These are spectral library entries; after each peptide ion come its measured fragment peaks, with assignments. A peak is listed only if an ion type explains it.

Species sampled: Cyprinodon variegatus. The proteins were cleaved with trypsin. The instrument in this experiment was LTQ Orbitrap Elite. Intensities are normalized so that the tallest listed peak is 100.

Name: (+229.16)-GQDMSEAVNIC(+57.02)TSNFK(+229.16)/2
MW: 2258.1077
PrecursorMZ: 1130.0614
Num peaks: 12
230.170 100 tag ion
376.275 23 y1+
387.256 19 a2+
523.346 29 y2+
530.276 80 b3+
661.316 38 b4+
724.415 19 y4+
849.397 26 a6+
877.388 54 b6+
948.426 49 b7+
1047.494 25 b8+
1161.535 37 b9+
Est. probability: 0.99

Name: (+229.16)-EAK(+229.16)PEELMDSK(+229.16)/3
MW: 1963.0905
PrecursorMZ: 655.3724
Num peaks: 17
230.170 100 tag ion
331.218 14 a1+
356.145 10 internal PEE
359.213 23 b1+
376.276 14 y1+
430.250 22 b2+
463.308 46 y2+
578.334 25 y3+
628.368 10 b7++
709.375 24 y4+
759.509 24 a3+
787.505 19 b3+
822.458 9 y5+
951.496 8 y6+
1013.603 21 b5+
1177.596 38 y8+
1501.799 29 b9+
Est. probability: 0.99

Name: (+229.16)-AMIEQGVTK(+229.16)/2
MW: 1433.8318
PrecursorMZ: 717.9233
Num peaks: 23
230.170 100 tag ion
273.213 24 a1+
301.208 61 b1+
376.276 29 y1+
404.253 21 a2+
432.248 75 b2+
477.323 32 y2+
517.337 13 a3+
545.332 29 b3+
576.392 7 y3+
633.413 27 y4+
646.379 12 a4+
674.374 37 b4+
761.471 16 y5+
774.440 8 a5+
802.433 21 b5+
859.454 30 b6+
890.514 22 y6+
930.529 10 a7+
958.520 8 b7+
1003.595 7 y7+
1134.637 9 y8+
1434.838 63 p+
Est. probability: 0.99